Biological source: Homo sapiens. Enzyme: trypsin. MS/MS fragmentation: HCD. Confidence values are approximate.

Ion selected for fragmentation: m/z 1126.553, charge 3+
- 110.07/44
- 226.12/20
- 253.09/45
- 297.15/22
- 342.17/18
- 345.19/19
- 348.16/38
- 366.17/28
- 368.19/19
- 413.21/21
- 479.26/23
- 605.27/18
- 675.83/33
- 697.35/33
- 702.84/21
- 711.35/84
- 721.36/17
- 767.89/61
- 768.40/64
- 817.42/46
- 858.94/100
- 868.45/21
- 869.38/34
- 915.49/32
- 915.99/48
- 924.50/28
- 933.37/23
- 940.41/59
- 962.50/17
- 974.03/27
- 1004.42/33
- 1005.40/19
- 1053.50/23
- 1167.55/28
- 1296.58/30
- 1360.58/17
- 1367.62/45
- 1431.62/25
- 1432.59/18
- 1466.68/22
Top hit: HDLINQLQHNHALVTLVAENLATYM(ox)ESMR [low, 60%]; HDLINQLQHNHALVTLVAENLATYMESM(ox)R [very low, 35%]
Protein: Ubiquitin carboxyl-terminal hydrolase 9X (USP9X, Q93008)
Assignments, assuming the first: 933.37 is y7 | 1004.42 is y8 | 1360.58 is y11 | 1431.62 is y12 | 253.09 is b2 | 366.17 is b3 | 479.26 is b4 | 297.15 is b5^2 | 721.36 is b6 | 962.50 is b8 | 675.83 is b11^2 | 711.35 is b12^2 | 767.89 is b13^2 | 817.42 is b14^2 | 924.50 is b16^2 | 974.03 is b17^2 | 605.27 is y5-CH4SO | 869.38 is y7-CH4SO | 940.41 is y8-CH4SO | 1053.50 is y9-CH4SO | 1296.58 is y11-CH4SO | 1367.62 is y12-CH4SO | 1466.68 is y13-CH4SO | 348.16 is b3-H2O | 702.84 is b12-NH3^2 | 858.94 is b15-H2O^2 | 915.49 is b16-H2O^2 | 915.99 is b16-NH3^2 | 110.07 is immonium H